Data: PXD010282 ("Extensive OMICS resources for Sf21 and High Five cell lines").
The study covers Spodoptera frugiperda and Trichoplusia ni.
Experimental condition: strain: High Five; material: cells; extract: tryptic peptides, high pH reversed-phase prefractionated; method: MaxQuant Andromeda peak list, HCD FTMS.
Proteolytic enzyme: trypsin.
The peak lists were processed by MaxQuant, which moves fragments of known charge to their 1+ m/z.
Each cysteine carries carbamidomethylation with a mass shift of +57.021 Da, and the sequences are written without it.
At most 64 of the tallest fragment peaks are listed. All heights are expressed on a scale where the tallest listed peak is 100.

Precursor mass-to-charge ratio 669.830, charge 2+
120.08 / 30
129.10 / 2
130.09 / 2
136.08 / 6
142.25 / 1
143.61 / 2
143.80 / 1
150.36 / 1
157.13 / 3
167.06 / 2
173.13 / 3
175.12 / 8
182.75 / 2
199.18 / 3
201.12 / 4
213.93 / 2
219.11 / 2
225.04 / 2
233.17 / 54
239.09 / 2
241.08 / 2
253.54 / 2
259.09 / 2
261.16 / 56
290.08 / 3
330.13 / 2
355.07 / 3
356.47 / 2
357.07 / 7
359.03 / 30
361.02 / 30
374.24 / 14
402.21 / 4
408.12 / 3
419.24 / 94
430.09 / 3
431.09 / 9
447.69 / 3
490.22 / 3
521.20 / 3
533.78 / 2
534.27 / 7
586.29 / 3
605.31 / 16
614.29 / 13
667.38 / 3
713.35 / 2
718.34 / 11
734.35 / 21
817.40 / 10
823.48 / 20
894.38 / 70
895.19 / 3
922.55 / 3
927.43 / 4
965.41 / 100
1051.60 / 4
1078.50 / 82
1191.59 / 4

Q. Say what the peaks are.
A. 175.12: y1, 419.24: y3, 534.27: y4, 894.38: y7, 447.69: y7++, 965.41: y8, 1078.50: y9, 1191.59: y10, 261.16: b2, 374.24: b3, 605.31: b5, 734.35: b6, 402.21: y3-NH3, 233.17: a2, 290.08: internal CE, 120.08: imm(F)

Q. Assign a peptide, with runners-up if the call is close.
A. FLLACEADPFR 0.99

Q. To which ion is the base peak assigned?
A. Peak at m/z 965.41, assigned y8: the last 8 residues (ACEADPFR), charge 1+.

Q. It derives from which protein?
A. Ankyrin repeat domain-containing protein 17 isoform X1 (LOC113496677, A0A7E5VUF2, Trichoplusia ni), residues 644 to 654.